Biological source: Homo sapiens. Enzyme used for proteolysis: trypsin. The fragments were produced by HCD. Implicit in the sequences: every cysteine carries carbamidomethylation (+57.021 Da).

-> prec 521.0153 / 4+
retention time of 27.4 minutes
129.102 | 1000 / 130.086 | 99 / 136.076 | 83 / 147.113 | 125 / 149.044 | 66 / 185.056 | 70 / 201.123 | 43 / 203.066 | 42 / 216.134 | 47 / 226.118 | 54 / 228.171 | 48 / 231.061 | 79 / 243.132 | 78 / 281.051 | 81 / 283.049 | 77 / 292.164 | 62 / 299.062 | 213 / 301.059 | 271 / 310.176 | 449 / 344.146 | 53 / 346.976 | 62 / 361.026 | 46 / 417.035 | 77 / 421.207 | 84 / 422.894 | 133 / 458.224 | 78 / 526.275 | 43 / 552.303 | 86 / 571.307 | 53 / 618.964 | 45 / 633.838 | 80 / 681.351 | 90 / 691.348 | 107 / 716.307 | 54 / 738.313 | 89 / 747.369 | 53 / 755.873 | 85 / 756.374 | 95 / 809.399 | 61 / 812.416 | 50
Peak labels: 129.102 y1-H2O, 130.086 y1-NH3, 136.076 immonium Y, 147.113 y1, 185.056 int(DS-H2O), 203.066 int(DS), 216.134 int(SK), 228.171 b2, 231.061 int(DD), 243.132 int(LE), 292.164 y2-H2O, 310.176 y2, 344.146 int(DDL), 421.207 y3-H2O, 422.894 y10^3, 458.224 b4, 526.275 y8^2, 552.303 y4, 571.307 b5, 633.838 y10^2, 681.351 y5, 691.348 y11^2, 755.873 y12^2, 756.374 b13-H2O^2, 809.399 y6, 812.416 y13^2
Peptide call: VKDDLEDSKNKQELEYK
Certainty: secure
Mods: none
Molecular formula: C89H145N23O34
Monoisotopic mass: 2080.0324 Da
Precursor error: -0.2 ppm
Explained intensity: 73%
From protein: A-kinase anchor protein 9 (AKAP9, Q99996)
Location: 874-890
Taxon: Homo sapiens
Precursor neutral mass: 2080.032 Da
Order taken from the database: V1-K2, S8-K9, N10-K11, L14-E15